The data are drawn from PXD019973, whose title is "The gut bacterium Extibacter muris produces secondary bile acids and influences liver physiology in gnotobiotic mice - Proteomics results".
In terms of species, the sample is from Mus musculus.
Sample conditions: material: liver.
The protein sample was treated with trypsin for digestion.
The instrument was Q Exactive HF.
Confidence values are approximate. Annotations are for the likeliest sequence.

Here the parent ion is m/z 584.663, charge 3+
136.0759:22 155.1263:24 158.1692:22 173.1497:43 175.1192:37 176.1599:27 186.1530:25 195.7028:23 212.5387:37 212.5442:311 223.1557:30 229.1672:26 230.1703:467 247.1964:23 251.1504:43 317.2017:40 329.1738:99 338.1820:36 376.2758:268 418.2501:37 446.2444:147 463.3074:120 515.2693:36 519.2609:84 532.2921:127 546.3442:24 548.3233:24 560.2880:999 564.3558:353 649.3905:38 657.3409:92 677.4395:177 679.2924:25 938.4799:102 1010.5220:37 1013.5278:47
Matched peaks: 223.1557 (HL-CO internal), 230.1703 (cleaved tag), 251.1504 (HL internal), 317.2017 (b1+), 338.1820 (SHL internal), 376.2758 (y1+), 418.2501 (a2+), 446.2444 (b2+), 463.3074 (y2+), 532.2921 (a3+), 546.3442 (y3-H2O+), 548.3233 (y8++), 560.2880 (b3+), 564.3558 (y3+), 657.3409 (b4+), 677.4395 (y4+), 938.4799 (b7+)
Assignment: (tmt)-SENPPPSHLTSK(tmt)
How sure: 99%
Formula: C71[13C]8H128N18[15N]2O24
Monoisotopic mass: 1750.9619 Da
Intensity explained: 76%
Protein: G protein-regulated inducer of neurite outgrowth 3 (Gprin3, Q8BWS5)
Protein positions: 253-264
Organism: Mus musculus
Stretches of unproven order: P5-S7